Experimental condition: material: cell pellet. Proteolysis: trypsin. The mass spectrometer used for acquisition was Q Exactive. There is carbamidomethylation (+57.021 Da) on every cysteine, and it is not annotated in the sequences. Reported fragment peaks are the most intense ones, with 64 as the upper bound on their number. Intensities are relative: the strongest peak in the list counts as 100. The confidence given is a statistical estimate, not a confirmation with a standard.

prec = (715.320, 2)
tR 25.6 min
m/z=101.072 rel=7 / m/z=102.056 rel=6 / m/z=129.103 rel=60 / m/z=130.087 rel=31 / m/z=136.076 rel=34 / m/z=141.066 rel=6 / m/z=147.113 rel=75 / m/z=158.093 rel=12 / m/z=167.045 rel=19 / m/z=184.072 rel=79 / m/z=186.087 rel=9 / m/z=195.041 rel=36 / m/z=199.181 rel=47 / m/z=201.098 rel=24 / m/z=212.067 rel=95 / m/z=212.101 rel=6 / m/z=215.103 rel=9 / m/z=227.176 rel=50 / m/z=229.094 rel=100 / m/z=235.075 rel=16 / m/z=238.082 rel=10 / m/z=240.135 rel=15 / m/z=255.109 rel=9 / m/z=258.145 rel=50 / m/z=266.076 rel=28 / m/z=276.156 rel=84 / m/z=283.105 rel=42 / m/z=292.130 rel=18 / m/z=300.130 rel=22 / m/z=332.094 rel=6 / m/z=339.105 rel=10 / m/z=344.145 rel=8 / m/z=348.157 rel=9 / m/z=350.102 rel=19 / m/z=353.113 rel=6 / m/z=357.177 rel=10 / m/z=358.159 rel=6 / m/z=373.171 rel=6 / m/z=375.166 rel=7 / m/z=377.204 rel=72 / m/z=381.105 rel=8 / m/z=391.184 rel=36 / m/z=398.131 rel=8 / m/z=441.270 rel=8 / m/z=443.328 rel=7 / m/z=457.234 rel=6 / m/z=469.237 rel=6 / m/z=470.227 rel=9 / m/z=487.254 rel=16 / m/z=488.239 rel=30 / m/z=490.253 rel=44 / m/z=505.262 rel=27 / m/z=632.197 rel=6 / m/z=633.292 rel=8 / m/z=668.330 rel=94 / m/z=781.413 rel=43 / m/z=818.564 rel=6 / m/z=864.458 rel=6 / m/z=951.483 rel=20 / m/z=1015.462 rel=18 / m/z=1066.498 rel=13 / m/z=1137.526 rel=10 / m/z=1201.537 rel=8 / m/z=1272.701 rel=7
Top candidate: NNADSM[Oxidation]IYQTEK (0.99)
PTMs: oxidation on M6
Backbone bonds with an ion: 8 of 11
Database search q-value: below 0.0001
Precursor neutral mass: 1428.625 Da
Stretches of unproven order: D4-M6
Marked peaks: y1 (147.113), y2 (276.156), y3 (377.204), y4 (505.262), y5 (668.330), y6 (781.413), y10 (1201.537), b2 (229.094), b3 (300.130), y1-H2O (129.103), y1-NH3 (130.087), y2-H2O (258.145), y4-H2O (487.254), y4-NH3 (488.239), y8-CH4SO (951.483), b2-NH3 (212.067), b3-NH3 (283.105), b4-NH3 (398.131), b6-NH3 (632.197), a2 (201.098), int. NA-CO (158.093), int. NA (186.087), int. SM[Oxidation] (235.075), int. YQ (292.130), int. DSM[Oxidation]-H2O (332.094), int. SM[Oxidation]I (348.157), int. DSM[Oxidation] (350.102), Imm-Q (101.072), Imm-E (102.056), Imm-Y (136.076)